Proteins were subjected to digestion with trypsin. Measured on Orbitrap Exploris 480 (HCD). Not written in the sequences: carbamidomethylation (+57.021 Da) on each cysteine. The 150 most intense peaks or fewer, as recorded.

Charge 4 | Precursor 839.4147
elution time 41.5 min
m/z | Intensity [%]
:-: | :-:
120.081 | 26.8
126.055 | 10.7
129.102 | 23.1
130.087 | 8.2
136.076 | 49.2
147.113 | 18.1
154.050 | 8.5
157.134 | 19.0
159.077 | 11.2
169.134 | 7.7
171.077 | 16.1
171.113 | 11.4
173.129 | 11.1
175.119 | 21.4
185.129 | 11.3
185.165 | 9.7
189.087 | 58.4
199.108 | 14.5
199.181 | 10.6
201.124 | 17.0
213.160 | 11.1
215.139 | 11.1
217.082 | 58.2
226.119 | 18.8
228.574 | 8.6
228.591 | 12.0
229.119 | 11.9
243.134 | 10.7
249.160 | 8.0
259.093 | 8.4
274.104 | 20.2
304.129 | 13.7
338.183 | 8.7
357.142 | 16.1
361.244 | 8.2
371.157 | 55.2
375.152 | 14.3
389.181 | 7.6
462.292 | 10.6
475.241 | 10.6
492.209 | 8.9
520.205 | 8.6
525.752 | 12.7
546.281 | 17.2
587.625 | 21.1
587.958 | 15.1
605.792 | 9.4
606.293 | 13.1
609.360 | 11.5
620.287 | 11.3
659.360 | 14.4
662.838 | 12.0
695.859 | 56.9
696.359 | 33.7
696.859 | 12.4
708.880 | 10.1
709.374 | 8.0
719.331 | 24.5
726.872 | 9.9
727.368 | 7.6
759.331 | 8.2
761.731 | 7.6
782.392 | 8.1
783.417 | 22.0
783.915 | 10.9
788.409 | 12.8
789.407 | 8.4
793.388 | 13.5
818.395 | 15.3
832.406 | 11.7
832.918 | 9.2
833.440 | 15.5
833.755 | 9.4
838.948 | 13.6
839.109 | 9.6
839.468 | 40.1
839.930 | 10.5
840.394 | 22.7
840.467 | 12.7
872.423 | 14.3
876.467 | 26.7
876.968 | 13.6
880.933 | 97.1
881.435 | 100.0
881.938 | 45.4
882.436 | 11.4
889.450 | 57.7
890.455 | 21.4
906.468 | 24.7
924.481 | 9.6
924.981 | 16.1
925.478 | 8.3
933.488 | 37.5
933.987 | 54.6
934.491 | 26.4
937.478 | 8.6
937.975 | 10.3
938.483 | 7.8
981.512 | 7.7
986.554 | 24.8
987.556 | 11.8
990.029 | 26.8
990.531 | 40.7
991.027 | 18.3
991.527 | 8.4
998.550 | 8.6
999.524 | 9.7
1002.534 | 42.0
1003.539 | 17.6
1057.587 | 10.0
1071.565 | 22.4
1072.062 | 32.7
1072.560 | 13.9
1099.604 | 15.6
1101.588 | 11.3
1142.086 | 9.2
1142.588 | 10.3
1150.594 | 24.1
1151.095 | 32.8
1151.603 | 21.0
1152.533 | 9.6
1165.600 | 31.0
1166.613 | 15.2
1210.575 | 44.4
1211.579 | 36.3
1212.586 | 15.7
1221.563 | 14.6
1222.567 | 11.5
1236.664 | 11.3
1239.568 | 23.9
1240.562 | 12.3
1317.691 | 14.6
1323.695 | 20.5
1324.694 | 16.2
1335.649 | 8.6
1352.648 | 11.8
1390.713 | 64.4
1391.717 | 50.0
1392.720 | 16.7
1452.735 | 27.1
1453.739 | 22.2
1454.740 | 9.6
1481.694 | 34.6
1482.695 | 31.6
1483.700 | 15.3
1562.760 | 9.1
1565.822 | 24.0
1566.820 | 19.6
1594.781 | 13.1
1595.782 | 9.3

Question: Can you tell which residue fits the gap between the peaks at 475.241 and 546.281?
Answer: The difference is 71.040, which corresponds to alanine (A), residue mass 71.037.

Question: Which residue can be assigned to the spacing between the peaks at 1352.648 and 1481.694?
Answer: The gap comes to 129.046. The residue that fits is glutamate (E), residue mass 129.043.

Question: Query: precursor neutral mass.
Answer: In daltons, 3353.630, from (m/z − 1.00728) × 4.

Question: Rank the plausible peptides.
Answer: LAQDDLHIMDSLELPTGDPQYLTELAHYR
Estimated probability: 0.99

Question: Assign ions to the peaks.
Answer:
136.076  immonium Y
157.134  a2+
175.119  y1+
185.129  b2+
338.183  y2+
371.157  int PTGD
389.181  int PQY
475.241  y3+
546.281  y4+
587.625  y15+++
587.958  y15+++ isotope
620.287  b11++
659.360  y5+
695.859  y11++
696.359  y11++ isotope
696.859  y11++ 2nd isotope
788.409  y6+
789.407  y6+ isotope
793.388  b7+
832.406  y14++
872.423  y7-NH3+
880.933  y15++
881.435  y15++ isotope
881.938  y15++ 2nd isotope
882.436  y15++ 3rd isotope
889.450  y7+
890.455  y7+ isotope
906.468  b8+
937.478  y16++
937.975  y16++ isotope
938.483  y16++ 2nd isotope
1002.534  y8+
1003.539  y8+ isotope
1152.533  b10+
1165.600  y9+
1166.613  y9+ isotope
1211.579  a11+
1212.586  a11+ isotope
1221.563  b11-H2O+
1222.567  b11-H2O+ isotope
1239.568  b11+
1240.562  b11+ isotope
1352.648  b12+
1390.713  y11+
1391.717  y11+ isotope
1392.720  y11+ 2nd isotope
1481.694  b13+
1482.695  b13+ isotope
1483.700  b13+ 2nd isotope
1562.760  y13+
1594.781  b14+
1595.782  b14+ isotope
Further peaks fit a co-eluting peptide: SEGTYLNSVIESHTEFIFTTIK [z=3] - y1+ 147.113, b2+ 217.082, b3+ 274.104, y3+ 361.244, b4+ 375.152, y4+ 462.292, y5+ 609.360, y8+ 998.550, y9+ 1099.604, y10+ 1236.664, y11+ 1323.695, y12+ 1452.735, y13+ 1565.822